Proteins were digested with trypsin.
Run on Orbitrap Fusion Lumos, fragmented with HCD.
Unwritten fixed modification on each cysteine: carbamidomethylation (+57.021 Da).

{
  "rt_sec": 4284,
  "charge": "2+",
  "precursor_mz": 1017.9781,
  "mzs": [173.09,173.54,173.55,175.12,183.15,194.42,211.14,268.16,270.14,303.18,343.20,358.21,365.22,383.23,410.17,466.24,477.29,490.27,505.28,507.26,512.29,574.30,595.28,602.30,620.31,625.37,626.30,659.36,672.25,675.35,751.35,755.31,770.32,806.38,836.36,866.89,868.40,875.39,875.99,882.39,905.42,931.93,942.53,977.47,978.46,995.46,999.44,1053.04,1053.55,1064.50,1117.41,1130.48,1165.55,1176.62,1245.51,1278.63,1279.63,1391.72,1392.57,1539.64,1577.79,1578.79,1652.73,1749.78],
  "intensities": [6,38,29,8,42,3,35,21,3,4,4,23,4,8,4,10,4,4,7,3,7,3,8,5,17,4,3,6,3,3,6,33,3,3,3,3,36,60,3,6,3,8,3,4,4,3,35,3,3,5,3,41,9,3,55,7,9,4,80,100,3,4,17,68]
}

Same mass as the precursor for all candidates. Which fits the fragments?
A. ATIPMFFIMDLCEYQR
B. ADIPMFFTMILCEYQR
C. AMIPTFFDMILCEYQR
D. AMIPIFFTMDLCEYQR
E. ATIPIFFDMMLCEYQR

The answer is E, ATIPIFFDMMLCEYQR.

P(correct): 0.99
Peak labels: 1539.64 is y11 | 1392.57 is y10 | 1749.78 is y13 | 875.39 is y13(2+) | 1245.51 is y9 | 183.15 is IP-28 internal | 1130.48 is y8 | 868.40 is y6 | 211.14 is IP internal | 999.44 is y7 | 755.31 is y5 | 358.21 is PIF internal | 268.16 is b3-18 | 1652.73 is y12 | 620.31 is PIFFD internal | 466.24 is y3 | 595.28 is y4 | 383.23 is b4 | 931.93 is y14(2+) | 175.12 is y1 | 505.28 is PIFF internal | 751.35 is PIFFDM internal | 173.09 is b2 | 625.37 is b6-18 | 410.17 is FFD internal | 303.18 is y2 | 365.22 is b4-18 | 770.32 is y11(2+)